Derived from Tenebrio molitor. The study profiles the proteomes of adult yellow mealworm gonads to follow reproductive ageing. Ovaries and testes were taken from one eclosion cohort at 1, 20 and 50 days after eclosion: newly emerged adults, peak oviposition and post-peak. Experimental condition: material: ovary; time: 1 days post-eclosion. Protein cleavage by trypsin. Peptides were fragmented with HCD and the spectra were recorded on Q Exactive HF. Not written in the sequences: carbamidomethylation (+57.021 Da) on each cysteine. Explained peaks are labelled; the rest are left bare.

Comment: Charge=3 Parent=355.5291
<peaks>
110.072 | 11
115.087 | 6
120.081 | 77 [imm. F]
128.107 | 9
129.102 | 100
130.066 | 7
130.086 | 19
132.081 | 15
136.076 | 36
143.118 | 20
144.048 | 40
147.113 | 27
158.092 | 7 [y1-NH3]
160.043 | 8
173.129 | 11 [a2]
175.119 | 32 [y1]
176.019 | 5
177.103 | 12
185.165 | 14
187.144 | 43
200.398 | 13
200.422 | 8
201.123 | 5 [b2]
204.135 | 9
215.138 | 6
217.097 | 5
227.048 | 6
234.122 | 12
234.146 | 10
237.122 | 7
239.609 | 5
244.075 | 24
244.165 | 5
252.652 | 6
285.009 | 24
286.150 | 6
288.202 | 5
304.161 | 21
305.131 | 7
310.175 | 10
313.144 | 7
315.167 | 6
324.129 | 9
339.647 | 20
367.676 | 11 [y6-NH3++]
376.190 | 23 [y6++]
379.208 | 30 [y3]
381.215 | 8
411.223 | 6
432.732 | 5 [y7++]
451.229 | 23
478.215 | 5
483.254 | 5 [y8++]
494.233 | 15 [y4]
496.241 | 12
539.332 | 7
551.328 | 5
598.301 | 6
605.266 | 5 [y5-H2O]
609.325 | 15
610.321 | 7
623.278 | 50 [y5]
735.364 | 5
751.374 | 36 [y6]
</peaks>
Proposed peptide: VTLKEDGFR (99%)
Theoretical neutral mass: 1063.5662 Da
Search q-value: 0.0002
Species: Tenebrio molitor
Measured neutral mass: 1063.565 Da
Residues the ladder does not order: G7-F8